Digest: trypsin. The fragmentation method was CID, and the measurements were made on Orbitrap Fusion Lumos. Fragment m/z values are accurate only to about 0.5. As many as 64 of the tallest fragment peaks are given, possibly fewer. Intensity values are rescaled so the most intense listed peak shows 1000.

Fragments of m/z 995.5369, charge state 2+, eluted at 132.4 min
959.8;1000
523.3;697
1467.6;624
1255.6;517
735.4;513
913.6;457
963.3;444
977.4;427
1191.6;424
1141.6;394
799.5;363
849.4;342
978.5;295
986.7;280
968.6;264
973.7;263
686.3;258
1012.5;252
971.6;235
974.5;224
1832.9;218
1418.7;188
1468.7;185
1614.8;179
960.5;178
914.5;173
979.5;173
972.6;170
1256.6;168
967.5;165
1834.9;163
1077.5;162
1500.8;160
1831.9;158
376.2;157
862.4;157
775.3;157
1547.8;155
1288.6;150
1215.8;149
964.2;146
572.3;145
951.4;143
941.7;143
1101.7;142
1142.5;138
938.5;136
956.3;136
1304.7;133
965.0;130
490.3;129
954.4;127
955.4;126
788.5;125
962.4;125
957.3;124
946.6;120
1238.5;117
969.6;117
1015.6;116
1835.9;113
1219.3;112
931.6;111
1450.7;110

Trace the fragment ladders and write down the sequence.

The precursor is at m/z 995.5369, its charge is 2+, and its neutral mass is 1989.059 Da.

In the y series, reading runs from the C-terminus and begins at water plus a proton (19.018):
y1 376.2: +357.2 = K(+229.16)
y2 523.3: +147.1 = F
y4 735.4: +212.1 = possibly D + P, or L/I + V (order not shown)
y5 849.4: +114.0 = N
y6 978.5: +129.1 = E
y7 1077.5: +99.0 = V
y8 1191.6: +114.1 = N
y9 1304.7: +113.1 = L/I
y10 1418.7: +114.0 = N
y11 1547.8: +129.1 = E
Last y ion to whole peptide (MH+): 442.3 = possibly G + R, or N + V, after taking off the terminal +229.16 (order not shown)

Start at 1.007 (a proton) and follow the b series from the N-terminus:
b? 572.3: +571.3 = possibly R + W, after taking off the terminal +229.16 (order not shown)
b? 686.3: +114.0 = N
b? 799.5: +113.2 = L/I
b? 913.6: +114.1 = N
b? 1012.5: +98.9 = V
b? 1141.6: +129.1 = E
b? 1255.6: +114.0 = N
b? 1467.6: +212.0 = possibly D + P, or L/I + V (order not shown)
b? 1614.8: +147.2 = F
From: last b ion; to: whole peptide (MH+ - H2O); difference: 357.3 = K(+229.16)

The steps fix <442.3>ENLNVEN<212.0>FK(tmt), where a mass stands for residues that they leave open. L = Leu or Ile.

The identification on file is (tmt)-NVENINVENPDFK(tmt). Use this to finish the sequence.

The gap of 442.3 is (tmt)-NV, calculated 442.274.
The gap of 212.0 is PD, calculated 212.080.
Total: 1989.057 Da calculated, 1989.059 Da from the precursor.

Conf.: 0.99
Peak labels:
376.2	y1
523.3	y2
572.3	b3
686.3	b4
735.4	y4
799.5	b5
849.4	y5
913.6	b6
914.5	b6 M+1
978.5	y6
979.5	y6 M+1
986.7	precursor-H2O^2+
1012.5	b7
1077.5	y7
1141.6	b8
1142.5	b8 M+1
1191.6	y8
1238.5	b9-NH3
1255.6	b9
1256.6	b9 M+1
1304.7	y9
1418.7	y10
1450.7	b11-NH3
1467.6	b11
1468.7	b11 M+1
1547.8	y11
1614.8	b12